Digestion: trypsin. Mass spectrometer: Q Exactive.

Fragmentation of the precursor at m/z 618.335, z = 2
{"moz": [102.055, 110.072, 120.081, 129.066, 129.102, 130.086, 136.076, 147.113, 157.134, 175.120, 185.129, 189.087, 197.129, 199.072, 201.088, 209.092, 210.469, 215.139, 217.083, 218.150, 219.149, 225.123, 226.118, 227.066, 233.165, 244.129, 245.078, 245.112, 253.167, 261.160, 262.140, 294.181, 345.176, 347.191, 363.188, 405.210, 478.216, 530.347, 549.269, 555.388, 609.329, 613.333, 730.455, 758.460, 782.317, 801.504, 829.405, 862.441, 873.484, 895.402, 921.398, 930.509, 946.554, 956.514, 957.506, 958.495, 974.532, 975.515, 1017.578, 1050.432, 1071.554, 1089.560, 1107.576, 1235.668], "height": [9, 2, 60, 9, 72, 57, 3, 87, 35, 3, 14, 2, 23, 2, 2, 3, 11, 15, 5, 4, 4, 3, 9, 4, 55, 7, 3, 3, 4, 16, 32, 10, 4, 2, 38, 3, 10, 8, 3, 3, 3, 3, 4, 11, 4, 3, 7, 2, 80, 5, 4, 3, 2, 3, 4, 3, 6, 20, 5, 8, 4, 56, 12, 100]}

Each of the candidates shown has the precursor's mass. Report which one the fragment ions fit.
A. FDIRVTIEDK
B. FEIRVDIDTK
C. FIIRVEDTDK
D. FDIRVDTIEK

The answer is C. b and y ions matched to peaks: 4 for A, 4 for B, 11 for C and 2 for D.

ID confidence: high, 99%
Ions assigned:
y1	147.113
y2	262.140
y3	363.188
y4	478.216
y8	975.515
b2	261.160
b4	530.347
b6	758.460
b7	873.484
b8	974.532
b9	1089.560
y1-H2O	129.102
y1-NH3	130.086
y2-H2O	244.129
y2-NH3	245.112
y3-H2O	345.176
y8-NH3	958.495
b8-H2O	956.514
b8-NH3	957.506
b9-H2O	1071.554
a2	233.165
precursor-H2O^2+	609.329
precursor	1235.668
internal DT-CO	189.087
internal DT-H2O	199.072
internal DT	217.083
internal ED-H2O	227.066
internal ED	245.078
Imm-E	102.055
Imm-F	120.081